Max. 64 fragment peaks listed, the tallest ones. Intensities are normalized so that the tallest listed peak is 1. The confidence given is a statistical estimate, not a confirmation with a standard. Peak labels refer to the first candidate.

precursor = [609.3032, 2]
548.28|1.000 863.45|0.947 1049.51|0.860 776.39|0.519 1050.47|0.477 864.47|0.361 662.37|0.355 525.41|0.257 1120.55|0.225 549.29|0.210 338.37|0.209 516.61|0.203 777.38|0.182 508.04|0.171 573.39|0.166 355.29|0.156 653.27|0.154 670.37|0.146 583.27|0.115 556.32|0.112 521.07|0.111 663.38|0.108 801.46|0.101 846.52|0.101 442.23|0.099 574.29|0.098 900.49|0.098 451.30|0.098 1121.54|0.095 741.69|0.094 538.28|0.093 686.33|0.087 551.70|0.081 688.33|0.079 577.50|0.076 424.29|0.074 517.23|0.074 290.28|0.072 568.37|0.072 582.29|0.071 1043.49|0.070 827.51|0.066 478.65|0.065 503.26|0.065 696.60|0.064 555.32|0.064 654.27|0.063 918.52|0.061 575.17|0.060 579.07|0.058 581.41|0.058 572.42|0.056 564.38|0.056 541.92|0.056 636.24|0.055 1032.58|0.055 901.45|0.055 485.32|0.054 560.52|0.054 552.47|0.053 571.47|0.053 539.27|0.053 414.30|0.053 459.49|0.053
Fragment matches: y(2) +YR (338.37), y(3) +L (451.30), y(4) +P (548.28), y(5) +N (662.37), y(6) +N (776.39), y(7) +S (863.45), y(8) +W (1049.51), y(8)(2+) (525.41), y(9) +A (1120.55), b(3) +PAW (355.29), b(4) +S (442.23), b(5) +N (556.32), b(6) +N (670.37), b(9) +PLY (1043.49), y(7)-17 (846.52), y(8)-17 (1032.58), b(4)-18 (424.29), b(5)-18 (538.28), b(6)-17 (653.27), a(4) (414.30), y(4) 13C (549.29), b(6)-17 13C (654.27), y(5) 13C (663.38), y(6) 13C (777.38), y(7) 13C (864.47), y(8) 13C (1050.47), y(9) 13C (1121.54)
Top hit: PAWSNNPLYR (confident, 99%)
Chemical formula: C56H80N16O15 | Calculated monoisotopic mass: 1216.5989 Da | Intensity explained: 71% | Bonds covered: 9 of 9 | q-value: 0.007 | Protein's organism: Pseudomonas putida | Measured neutral mass: 1216.592 Da | Residues the ladder does not order: none

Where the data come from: The sample is from Pseudomonas putida KT2440. Recorded for this sample: strain: KT2440; material: PHA granules; medium: M63 nitrogen-limited minimal medium with 15 mM sodium octanoate; time: 24 hours; extract: sucrose gradient granule isolation. Digestion: trypsin. Instrument: LTQ Orbitrap Velos (fragmentation by CID). MS2 resolution: low (0.5 m/z tolerance).